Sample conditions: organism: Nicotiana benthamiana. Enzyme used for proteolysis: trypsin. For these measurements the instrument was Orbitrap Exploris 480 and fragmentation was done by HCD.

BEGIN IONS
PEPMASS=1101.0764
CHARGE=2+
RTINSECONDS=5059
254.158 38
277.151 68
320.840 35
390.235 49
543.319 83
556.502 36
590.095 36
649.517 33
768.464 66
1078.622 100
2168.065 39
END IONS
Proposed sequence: IYIVTDTSDDPVNPKPGTLR (confidence 90%)
Modifications: none | Theoretical neutral mass: 2200.1376 Da | Error: +0.3 ppm | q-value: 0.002 | Precursor neutral mass: 2200.138 Da | Residues the ladder does not order: I1-Y2, V4-D10, P11-N13, P14-K15, P16-R20
Peak identities: y10 (1078.62), y5 (543.32), b2 (277.15), y7 (768.46), b3 (390.24)